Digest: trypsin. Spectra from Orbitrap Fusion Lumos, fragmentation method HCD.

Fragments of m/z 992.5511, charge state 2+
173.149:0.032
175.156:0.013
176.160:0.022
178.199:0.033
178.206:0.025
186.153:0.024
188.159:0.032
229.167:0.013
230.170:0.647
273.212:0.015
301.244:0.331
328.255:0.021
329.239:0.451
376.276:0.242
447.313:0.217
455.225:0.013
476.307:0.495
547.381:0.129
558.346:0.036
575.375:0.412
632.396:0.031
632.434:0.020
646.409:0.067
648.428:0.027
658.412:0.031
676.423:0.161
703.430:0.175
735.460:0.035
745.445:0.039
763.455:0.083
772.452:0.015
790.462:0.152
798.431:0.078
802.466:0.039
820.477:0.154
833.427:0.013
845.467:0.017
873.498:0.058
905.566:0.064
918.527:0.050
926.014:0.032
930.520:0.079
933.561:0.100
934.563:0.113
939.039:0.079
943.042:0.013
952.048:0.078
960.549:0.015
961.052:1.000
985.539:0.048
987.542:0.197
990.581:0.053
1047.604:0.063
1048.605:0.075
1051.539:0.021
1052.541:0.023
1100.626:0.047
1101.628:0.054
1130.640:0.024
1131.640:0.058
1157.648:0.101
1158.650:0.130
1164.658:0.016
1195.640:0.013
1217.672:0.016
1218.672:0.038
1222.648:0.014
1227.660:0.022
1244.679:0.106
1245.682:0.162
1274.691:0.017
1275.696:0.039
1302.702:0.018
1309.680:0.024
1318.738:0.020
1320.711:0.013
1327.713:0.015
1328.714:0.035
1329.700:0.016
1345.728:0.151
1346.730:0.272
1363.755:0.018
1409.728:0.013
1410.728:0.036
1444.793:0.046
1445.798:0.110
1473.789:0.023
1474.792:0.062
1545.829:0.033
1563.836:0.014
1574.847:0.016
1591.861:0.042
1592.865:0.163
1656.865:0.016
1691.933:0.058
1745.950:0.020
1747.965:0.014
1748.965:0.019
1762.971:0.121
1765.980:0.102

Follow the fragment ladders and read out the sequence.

With a charge of 2+, the precursor at m/z 992.5511 amounts to 1983.088 Da as a neutral molecule.

y series, read from the C-terminus, starting from water plus a proton (19.018):
y1 376.276: +357.258 = K(+229.16)
y2 447.313: +71.037 = A
y4 646.409: +199.096 = a gap that fits A + Q (order open)
y5 703.430: +57.021 = G
y6 790.462: +87.032 = S
y ion 1051.539: +261.077 = a gap that fits C(+57.02) + T, or M(+15.99) + N (order open)
From the final y ion to the whole peptide (MH+): 932.56 = an unresolved gap

The b ladder begins at 1.007 (a proton) and is read from the N-terminus:
b1 329.239: +328.232 = V with the terminal +229.16
b2 476.307: +147.068 = F
b3 575.375: +99.068 = V
b4 676.423: +101.048 = T
b5 763.455: +87.032 = S
b6 820.477: +57.022 = G
b7 933.561: +113.084 = L/I
b8 990.581: +57.020 = G
b9 1047.604: +57.023 = G
b ion 1409.728: +362.124 = an unresolved gap
Beyond the last b ion, up to the whole peptide (MH+, less water): 556.36 = an unresolved gap

b 1047.604 plus y 790.462 differs from the neutral mass plus two protons by 147.04 = M(+15.99)
b 1409.728 plus y 646.409 differs from the neutral mass plus two protons by 71.03 = A
b 1409.728 plus y 447.313 differs from the neutral mass plus two protons by 128.06 = Q

With a calculated mass of 1983.086 Da, (+229.16)-VFVTSGLGGM(+15.99)SGAQAK(+229.16) is the matched peptide. These steps cannot tell L from I.

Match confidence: 0.99
Interpreted peaks: 376.28 (y1), 447.31 (y2), 646.41 (y4), 703.43 (y5), 790.46 (y6), 1051.54 (y9), 329.24 (b1), 476.31 (b2), 575.38 (b3), 676.42 (b4), 763.46 (b5), 820.48 (b6), 933.56 (b7), 990.58 (b8), 1047.60 (b9), 1409.73 (b13), 558.35 (y3-NH3), 772.45 (y6-H2O), 873.50 (y7-CH4SO), 930.52 (y8-CH4SO), 987.54 (y9-CH4SO), 1100.63 (y10-CH4SO), 1157.65 (y11-CH4SO), 1244.68 (y12-CH4SO), 1345.73 (y13-CH4SO), 1444.79 (y14-CH4SO), 1591.86 (y15-CH4SO), 658.41 (b4-H2O), 745.45 (b5-H2O), 802.47 (b6-H2O), 1130.64 (b10-CH4SO), 1217.67 (b11-CH4SO), 1274.69 (b12-CH4SO), 1473.79 (b14-CH4SO), 301.24 (a1), 547.38 (a3), 648.43 (a4), 735.46 (a5), 905.57 (a7), 960.55 (p-CH4SO^2), 230.17 (tag ion), 934.56 (b7 iso1), 1048.61 (b9 iso1), 1052.54 (y9 iso1), 1101.63 (y10-CH4SO iso1), 1158.65 (y11-CH4SO iso1), 1245.68 (y12-CH4SO iso1)